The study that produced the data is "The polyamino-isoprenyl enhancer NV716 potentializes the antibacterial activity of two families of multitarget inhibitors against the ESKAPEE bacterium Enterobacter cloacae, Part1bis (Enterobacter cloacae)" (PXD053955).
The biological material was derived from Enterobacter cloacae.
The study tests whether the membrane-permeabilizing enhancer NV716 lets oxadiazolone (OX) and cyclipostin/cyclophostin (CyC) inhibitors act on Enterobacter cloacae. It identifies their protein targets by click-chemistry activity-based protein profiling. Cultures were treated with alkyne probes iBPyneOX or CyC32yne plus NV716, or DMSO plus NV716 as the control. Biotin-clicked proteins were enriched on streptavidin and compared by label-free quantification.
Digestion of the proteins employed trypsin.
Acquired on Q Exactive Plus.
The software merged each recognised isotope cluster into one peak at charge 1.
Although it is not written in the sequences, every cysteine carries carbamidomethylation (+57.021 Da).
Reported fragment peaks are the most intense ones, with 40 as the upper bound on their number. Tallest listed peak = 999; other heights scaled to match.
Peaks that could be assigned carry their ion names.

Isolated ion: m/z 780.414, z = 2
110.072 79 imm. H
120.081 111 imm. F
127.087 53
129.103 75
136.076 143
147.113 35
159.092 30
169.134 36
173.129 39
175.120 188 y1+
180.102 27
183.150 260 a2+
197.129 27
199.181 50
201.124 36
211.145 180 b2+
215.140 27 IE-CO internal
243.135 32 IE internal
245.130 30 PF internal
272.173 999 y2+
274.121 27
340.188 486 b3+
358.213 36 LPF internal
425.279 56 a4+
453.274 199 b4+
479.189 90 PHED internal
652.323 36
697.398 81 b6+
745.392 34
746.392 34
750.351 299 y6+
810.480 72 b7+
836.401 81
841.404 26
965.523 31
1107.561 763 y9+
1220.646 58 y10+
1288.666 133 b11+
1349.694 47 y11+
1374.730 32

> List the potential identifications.
PIELPFIPHEDPR (prob. 99%)

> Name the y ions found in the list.
y1, y2, y6, y9, y10 and y11.

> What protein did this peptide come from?
Dihydrolipoyl dehydrogenase (lpdA, A0A7H8UKG2), residues 149 to 161; number of other genes with the same peptide: 2.

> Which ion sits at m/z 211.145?
The ion observed at m/z 211.145 is b2+. It represents the first 2 residues (PI), charge 1+.

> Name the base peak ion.
m/z 272.173 is labelled y2+, which refers to the last 2 residues (PR), charge 1+.